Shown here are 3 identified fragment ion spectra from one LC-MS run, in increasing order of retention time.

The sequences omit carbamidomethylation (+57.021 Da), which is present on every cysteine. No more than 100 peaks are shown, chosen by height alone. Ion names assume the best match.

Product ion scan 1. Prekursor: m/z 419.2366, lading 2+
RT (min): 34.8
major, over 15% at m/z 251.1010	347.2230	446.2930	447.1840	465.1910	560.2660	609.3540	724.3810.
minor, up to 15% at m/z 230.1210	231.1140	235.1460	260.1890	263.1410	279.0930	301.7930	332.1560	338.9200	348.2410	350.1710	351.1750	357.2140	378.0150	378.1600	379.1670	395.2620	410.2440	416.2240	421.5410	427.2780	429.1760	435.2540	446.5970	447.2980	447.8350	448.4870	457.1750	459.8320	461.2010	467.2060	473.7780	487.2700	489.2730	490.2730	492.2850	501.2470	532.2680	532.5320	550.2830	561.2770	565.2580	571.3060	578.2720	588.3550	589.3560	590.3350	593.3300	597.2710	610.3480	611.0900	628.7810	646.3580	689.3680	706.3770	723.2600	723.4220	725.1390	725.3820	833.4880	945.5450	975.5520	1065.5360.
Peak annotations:
347.2230	y3
446.2930	y4
609.3540	y5
724.3810	y6
578.2720	b5
706.3770	y6-H2O
560.2660	b5-H2O
550.2830	a5
251.1010	DY-CO internal
279.0930	DY internal
378.1600	DYV internal
465.1910	DYVS internal
379.1670	DYV internal 13C
447.2980	y4 13C
725.3820	y6 13C
Candidate: IDYVSIK
Certainty: 98%
Could also be: nothing close
Mods: none | Elemental formula: C39H64N8O12 | Theoretical neutral mass: 836.4644 Da | Error: -6.8 ppm | Intensity explained: 54% | Measured neutral mass: 836.459 Da | Stretches of unproven order: I6-K7

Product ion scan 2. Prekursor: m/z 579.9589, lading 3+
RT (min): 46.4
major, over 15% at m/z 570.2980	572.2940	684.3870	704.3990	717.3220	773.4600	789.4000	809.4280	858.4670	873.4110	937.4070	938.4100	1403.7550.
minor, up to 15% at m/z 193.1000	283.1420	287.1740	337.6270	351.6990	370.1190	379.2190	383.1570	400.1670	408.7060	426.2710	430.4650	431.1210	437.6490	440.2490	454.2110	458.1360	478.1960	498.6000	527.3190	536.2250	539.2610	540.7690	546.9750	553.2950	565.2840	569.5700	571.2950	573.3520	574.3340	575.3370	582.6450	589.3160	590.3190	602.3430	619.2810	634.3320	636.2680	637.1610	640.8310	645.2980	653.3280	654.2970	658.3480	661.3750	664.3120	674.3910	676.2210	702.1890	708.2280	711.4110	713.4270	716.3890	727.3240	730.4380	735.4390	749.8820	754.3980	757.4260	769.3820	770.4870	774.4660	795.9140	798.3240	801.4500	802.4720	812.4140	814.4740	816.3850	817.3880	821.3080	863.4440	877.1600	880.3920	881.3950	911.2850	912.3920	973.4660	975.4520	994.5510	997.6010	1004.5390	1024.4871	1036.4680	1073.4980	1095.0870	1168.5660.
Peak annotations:
570.2980	y4
717.3220	y5
880.3920	y6
937.4070	y7
1036.4680	y8
795.9140	y13^2
351.6990	b6^2
801.4500	b7
858.4670	b8
1168.5660	b10
653.3280	y5-CH4SO
816.3850	y6-CH4SO
873.4110	y7-CH4SO
684.3870	b6-H2O
1004.5390	b9-NH3
773.4600	a7
774.4660	a7 13C
817.3880	y6-CH4SO 13C
881.3950	y6 13C
938.4100	y7 13C
Candidate: FTRPVTVGYM[+15.9949]YM[+15.9949]LK
Certainty: 90%
Could also be: nothing close
Mods: oxidation on M10 and oxidation on M12 | Elemental formula: C80H124N18O21S2 | Theoretical neutral mass: 1736.8630 Da | Error: -4.7 ppm | Intensity explained: 31% | Measured neutral mass: 1736.855 Da | Stretches of unproven order: T2-T6, Y11-K14

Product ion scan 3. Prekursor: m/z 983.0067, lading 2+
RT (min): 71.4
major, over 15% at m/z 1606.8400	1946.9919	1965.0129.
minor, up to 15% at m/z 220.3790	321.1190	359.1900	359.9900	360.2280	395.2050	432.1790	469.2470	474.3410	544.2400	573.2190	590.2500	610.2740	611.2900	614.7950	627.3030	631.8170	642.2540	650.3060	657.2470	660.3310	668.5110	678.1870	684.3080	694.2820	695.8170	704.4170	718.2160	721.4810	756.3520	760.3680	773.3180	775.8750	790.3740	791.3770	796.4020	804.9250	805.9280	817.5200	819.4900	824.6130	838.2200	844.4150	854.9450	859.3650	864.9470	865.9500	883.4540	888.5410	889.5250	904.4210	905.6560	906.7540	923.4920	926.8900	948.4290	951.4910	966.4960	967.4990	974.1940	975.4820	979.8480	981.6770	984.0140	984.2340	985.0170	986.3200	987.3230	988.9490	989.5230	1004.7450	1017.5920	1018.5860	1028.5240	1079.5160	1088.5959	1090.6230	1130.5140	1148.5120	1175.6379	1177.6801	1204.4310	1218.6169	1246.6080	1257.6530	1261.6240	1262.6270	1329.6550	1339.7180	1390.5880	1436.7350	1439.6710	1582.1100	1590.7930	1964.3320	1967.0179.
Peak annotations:
704.4170	y6
888.5410	y8
1017.5920	y9
1175.6379	y11
1606.8400	y15
359.1900	b4
627.3030	b7
790.3740	b8
948.4290	b10
1148.5120	b12
1261.6240	b13
610.2740	b7-NH3
1130.5140	b12-H2O
1965.0129	precursor
791.3770	b8 13C
1262.6270	b13 13C
Candidate: LSGTPGNYSAEAIETITLK
Certainty: 90%
Could also be: nothing close
Mods: none | Elemental formula: C86H141N21O31 | Theoretical neutral mass: 1964.0102 Da | Error: -5.8 ppm | Intensity explained: 52% | Measured neutral mass: 1963.999 Da | Stretches of unproven order: L1-T4, P5-N7, S9-A10, E14-K19

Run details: The sample was digested using trypsin. Instrument = timsTOF Pro.